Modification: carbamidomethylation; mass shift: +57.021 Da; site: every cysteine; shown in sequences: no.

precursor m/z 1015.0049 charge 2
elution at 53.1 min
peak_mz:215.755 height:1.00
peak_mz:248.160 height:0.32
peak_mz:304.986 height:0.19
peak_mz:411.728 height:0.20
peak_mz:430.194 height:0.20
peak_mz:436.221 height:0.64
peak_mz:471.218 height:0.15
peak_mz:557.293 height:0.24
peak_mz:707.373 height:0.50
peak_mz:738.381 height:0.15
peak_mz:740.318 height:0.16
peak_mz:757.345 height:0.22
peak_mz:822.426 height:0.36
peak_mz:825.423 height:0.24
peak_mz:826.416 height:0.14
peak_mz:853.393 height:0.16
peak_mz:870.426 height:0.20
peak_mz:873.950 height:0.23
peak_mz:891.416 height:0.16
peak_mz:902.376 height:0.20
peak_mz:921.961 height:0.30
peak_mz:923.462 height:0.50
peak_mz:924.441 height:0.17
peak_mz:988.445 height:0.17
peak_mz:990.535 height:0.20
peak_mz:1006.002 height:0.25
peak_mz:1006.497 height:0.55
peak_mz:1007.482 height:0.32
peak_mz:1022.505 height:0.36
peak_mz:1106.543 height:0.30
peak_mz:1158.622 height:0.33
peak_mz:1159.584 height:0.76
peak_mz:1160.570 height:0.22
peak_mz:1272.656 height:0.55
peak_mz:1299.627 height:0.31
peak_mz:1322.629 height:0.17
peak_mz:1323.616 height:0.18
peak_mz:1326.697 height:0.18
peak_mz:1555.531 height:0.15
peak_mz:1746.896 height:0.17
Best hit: ADKDNNVLHVTDTGIGMTK
Match probability: 99%
Chemical formula: C84H141N25O31S | Calculated mass: 2027.9946 Da
Fragment matches: 248.160 = y2; 430.194 = b4; 436.221 = y4; 707.373 = y7; 740.318 = b7-NH3; 757.345 = b7; 853.393 = b8-NH3; 870.426 = b8; 891.416 = b17 2+; 921.961 = y17 2+; 923.462 = y9; 1006.002 = precursor-H2O 2+; 1006.497 = precursor-NH3 2+; 1007.482 = b9; 1022.505 = y10; 1106.543 = b10; 1159.584 = y11; 1272.656 = y12; 1322.629 = b12

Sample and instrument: The protein sample was treated with trypsin for digestion. Note that the data were acquired on Q Exactive HF-X with HCD fragmentation.